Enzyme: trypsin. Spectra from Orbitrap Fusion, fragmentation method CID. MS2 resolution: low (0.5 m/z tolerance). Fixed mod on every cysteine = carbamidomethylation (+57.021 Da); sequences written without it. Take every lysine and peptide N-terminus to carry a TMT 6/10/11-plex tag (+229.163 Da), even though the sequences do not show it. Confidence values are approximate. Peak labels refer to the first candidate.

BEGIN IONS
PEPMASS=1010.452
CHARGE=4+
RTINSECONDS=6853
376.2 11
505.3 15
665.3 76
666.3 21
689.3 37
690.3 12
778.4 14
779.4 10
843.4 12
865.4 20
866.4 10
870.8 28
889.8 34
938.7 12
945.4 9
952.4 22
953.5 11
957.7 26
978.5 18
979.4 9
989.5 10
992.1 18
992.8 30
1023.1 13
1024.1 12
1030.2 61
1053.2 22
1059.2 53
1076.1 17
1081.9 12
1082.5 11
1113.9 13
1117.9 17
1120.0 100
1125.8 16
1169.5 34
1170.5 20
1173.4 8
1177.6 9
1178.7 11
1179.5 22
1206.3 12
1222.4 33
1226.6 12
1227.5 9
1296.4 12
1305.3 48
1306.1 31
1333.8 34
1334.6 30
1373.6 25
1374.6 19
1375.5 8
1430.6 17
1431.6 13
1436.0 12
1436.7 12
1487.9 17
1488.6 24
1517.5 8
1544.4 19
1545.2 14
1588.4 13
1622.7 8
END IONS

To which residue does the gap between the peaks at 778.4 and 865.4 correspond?
They sit 87.0 apart, and that matches serine (S) (residue mass 87.0).

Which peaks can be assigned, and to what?
376.2: y1
505.3: y2
665.3: y3
778.4: y4
865.4: y5
952.4: y6
1177.6: y18++
1206.3: y19++
1305.3: y21++
1333.8: y22++
889.8: y22+++
1436.0: y24++
957.7: y24+++
1517.5: y25++
689.3: b4
843.4: b6
1169.5: b8
1226.6: b9
1373.6: b10
1430.6: b11
1023.1: b17++
1487.9: b25++
1544.4: b26++
978.5: a7 or b16-H2O++
666.3: y3 M+1
690.3: b4 M+1
866.4: y5 M+1
953.5: y6 M+1
1170.5: b8 M+1
1227.5: b9 M+1
1374.6: b10 M+1
1431.6: b11 M+1

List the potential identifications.
DLCAPGYYGFGPTGCQACQCSHEGALSSLCEK, probability 0.99

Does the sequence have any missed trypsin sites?
No missed cleavages.

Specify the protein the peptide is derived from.
Laminin subunit beta-2 (LAMB2, P55268), residues 814 to 845.

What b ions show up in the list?
b4, b6, b8, b9, b10, b11, b17, b25 and b26.

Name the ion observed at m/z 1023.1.
The peak at m/z 1023.1 comes from b17++, that is, the first 17 residues (DLCAPGYYGFGPTGCQA), charge 2+.